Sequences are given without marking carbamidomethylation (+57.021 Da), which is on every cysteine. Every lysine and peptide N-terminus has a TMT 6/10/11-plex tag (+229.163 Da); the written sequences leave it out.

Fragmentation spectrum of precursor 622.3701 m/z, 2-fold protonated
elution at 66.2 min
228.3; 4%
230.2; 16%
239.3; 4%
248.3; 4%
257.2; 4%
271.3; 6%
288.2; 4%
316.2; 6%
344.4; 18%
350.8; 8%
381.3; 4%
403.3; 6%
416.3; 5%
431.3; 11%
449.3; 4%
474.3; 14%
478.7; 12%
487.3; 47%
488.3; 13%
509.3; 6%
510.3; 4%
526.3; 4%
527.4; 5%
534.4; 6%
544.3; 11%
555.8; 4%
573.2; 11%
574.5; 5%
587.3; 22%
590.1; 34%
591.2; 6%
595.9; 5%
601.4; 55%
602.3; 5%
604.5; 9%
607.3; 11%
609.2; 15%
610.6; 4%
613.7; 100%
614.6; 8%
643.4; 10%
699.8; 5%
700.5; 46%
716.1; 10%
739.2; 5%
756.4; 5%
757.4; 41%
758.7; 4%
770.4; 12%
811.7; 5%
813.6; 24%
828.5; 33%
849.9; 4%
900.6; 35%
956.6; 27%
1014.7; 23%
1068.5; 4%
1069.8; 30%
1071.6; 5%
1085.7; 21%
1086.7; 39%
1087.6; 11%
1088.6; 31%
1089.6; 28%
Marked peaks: y2-17 = 271.3, y2 = 288.2, a1 = 316.2, b1 = 344.4, a2 = 403.3, y3 = 416.3, b2 = 431.3, b3 = 488.3, y4-18 = 526.3, y4-17 = 527.4, y4 = 544.3, b4 = 601.4, b4 iso1 = 602.3, precursor-18(2+) = 613.7, y5 = 643.4, b5 = 700.5, y6 = 756.4, y7 = 813.6, b6 = 828.5, y8 = 900.6, b7 = 956.6, b8 = 1069.8
Likeliest peptide: NSGLVQQLR
Posterior probability: 99%
Other contenders: none in contention
Mass error: +0.7 ppm | Share of listed intensity explained: 47% | Bonds covered: 8 of 8 | Taxon: Paratrimastix pyriformis | Observed mass: 1242.726 Da | Residues whose order the peaks leave open: none

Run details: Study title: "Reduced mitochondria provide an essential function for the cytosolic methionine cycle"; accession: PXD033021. The sample material stems from Paratrimastix pyriformis. Sample conditions: material: cells; tmt channels: differential centrifugation subcellular fractions (LOPIT). Proteolytic enzyme: trypsin. Measured on Orbitrap Fusion (CID). Expect fragment mass errors of up to 0.5 m/z.